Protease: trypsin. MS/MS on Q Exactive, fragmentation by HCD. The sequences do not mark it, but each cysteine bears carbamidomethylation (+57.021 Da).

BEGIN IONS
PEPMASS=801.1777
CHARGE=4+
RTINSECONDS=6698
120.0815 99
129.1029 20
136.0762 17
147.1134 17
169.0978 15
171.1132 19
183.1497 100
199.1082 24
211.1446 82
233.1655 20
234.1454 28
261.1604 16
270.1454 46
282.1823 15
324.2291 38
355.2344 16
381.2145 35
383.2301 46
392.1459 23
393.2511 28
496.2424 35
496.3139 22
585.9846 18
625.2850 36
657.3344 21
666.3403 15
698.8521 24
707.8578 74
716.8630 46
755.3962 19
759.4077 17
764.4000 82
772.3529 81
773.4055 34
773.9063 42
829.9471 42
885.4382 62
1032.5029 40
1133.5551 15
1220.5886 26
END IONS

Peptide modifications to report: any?
The answer is yes: oxidation on M11.

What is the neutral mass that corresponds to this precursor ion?
3200.682 Da, which is the difference m/z − 1.00728 multiplied by 4.

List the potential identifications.
TPAIIYSVHTM[Oxidation]TTLIPILSTFLFEDFSK (very high, 99%)

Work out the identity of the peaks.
{"immonium F": 120.08, "y1-H2O": 129.10, "immonium Y": 136.08, "y1": 147.11, "int PA": 169.10, "a2": 171.11, "int IP-CO": 183.15, "b2": 199.11, "int IP": 211.14, "int FL-CO": 233.17, "y2": 234.15, "int FL": 261.16, "b3": 270.15, "int PAI": 282.18, "int LIP": 324.23, "a4": 355.23, "y3": 381.21, "b4": 383.23, "int FED": 392.15, "y4": 496.24, "b5": 496.31, "y5": 625.29, "b12-H2O++": 657.33, "b12++": 666.34, "b13-H2O++": 707.86, "b13++": 716.86, "b14-H2O++": 764.40, "y6": 772.35, "b14++": 773.41, "b14++ isotope": 773.91, "b15++": 829.95, "y7": 885.44, "y8": 1032.50, "y9": 1133.56, "y10": 1220.59}

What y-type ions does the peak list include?
y1, y2, y3, y4, y5, y6, y7, y8, y9 and y10.

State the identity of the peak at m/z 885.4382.
m/z 885.4382 is assigned as y7, that is, the last 7 residues (LFEDFSK), charge 1+.

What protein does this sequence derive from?
Sigma intracellular receptor 2 (TMEM97, Q5BJF2), residues 98 to 125.